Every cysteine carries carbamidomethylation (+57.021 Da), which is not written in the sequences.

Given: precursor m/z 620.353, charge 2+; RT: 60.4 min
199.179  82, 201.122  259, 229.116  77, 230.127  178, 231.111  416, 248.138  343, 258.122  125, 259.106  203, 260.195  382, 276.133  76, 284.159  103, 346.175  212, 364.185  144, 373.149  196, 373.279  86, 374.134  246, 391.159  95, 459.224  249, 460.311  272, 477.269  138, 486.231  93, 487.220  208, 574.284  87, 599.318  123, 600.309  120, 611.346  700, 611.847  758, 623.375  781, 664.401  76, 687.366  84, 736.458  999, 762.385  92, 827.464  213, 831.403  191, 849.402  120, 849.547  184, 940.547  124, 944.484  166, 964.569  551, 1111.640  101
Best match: QFDIIYSIIK
Confidence: 99%
PTMs: none
Calculated monoisotopic mass: 1238.6911 Da
Intensity explained: 77%
Bonds covered: 8 of 9
Protein match: ISWI one complex protein 2 (IOC2, Q12072)
Organism: Saccharomyces cerevisiae
Observed mass: 1238.691 Da
Marked peaks: y2+ (260.195); y3+ (373.279); y4+ (460.311); y5+ (623.375); y6+ (736.458); y7+ (849.547); y8+ (964.569); y9+ (1111.640); b2+ (276.133); b3+ (391.159); b2-H2O+ (258.122); b2-NH3+ (259.106); b3-H2O+ (373.149); b3-NH3+ (374.134); b4-H2O+ (486.231); b4-NH3+ (487.220); b5-H2O+ (599.318); b6-H2O+ (762.385); a2+ (248.138); precursor-H2O++ (611.346); int SI (201.122); int DI (229.116); int IYS-H2O (346.175); int IYS (364.185); int IIYS (477.269); precursor-H2O++ 13C (611.847)

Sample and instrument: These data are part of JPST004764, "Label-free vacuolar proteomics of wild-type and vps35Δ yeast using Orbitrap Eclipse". Species of origin: Saccharomyces cerevisiae. Sample details: strain: BY4741; material: isolated vacuoles; genotype: vps35 deletion; time: stationary phase. Digestion protease: trypsin. Measured on Orbitrap Eclipse (HCD).